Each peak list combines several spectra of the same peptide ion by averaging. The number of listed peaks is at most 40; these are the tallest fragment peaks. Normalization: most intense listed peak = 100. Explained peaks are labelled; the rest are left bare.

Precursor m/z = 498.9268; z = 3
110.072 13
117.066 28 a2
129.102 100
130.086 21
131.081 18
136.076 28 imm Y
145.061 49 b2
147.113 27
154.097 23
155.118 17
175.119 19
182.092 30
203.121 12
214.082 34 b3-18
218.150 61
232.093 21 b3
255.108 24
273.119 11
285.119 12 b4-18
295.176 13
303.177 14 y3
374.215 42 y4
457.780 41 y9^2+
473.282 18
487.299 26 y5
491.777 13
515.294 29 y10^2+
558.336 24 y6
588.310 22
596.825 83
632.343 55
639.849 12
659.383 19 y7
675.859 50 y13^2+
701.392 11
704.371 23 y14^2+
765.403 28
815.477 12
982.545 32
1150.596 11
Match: SGSAYDRVTALAARG (very high)
PTMs: none
Molecular formula: C62H103N21O22
Source protein: Bifunctional protein TrpGD (trpGD, P00904)
Location: 517-531
Species: Escherichia coli
Order not shown by the fragments: A4-Y5, R7-V8, A13-G15

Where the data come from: Sample from Escherichia coli. Fragmented by HCD.